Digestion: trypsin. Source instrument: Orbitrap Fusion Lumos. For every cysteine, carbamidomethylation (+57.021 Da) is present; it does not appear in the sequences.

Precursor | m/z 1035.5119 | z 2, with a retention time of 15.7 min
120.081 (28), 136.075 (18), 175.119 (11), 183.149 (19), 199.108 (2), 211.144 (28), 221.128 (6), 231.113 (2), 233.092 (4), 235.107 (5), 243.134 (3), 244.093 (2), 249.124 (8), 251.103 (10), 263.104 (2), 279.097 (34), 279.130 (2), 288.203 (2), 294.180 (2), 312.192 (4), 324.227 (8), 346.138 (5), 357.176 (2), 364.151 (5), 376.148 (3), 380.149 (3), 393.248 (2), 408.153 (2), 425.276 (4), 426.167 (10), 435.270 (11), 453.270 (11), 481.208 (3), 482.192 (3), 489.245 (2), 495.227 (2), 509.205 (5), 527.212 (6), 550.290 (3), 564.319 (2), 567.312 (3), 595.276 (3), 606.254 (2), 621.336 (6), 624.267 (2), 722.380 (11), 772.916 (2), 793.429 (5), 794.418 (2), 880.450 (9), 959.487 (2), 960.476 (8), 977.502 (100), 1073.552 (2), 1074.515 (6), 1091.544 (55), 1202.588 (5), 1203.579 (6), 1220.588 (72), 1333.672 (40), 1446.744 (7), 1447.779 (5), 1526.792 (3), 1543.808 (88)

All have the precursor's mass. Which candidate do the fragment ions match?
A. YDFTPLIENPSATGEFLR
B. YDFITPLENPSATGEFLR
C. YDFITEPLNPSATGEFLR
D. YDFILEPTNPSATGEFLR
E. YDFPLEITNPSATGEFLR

Option A.

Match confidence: high
Peak labels: y1 +R (175.12), y2 +L (288.20), y3 +F (435.27), y4 +E (564.32), y5 +G (621.34), y6 +T (722.38), y8 +SA (880.45), y9 +P (977.50), y10 +N (1091.54), y11 +E (1220.59), y12 +I (1333.67), y13 +L (1446.74), y14 +P (1543.81), b2 +YD (279.10), b3 +F (426.17), b4 +T (527.21), b5 +P (624.27), y9-H2O (959.49), y9-NH3 (960.48), y10-NH3 (1074.52), y11-H2O (1202.59), y14-NH3 (1526.79), b3-H2O (408.15), b4-H2O (509.21), b5-H2O (606.25), a2 (251.10), internal PL-CO (183.15), internal TP (199.11), internal PL (211.14), internal FT-CO (221.13), internal FT-H2O (231.11), internal DF-CO (235.11), internal IE (243.13), internal EN (244.09), internal FT (249.12), internal DF (263.10), internal TPL-H2O (294.18), internal TPL (312.19), internal PLI (324.23), internal DFT-H2O (346.14), internal IEN (357.18), internal DFT (364.15), internal TPLI (425.28), internal PLIE (453.27), internal PLIEN (567.31), imm. F (120.08), imm. Y (136.08)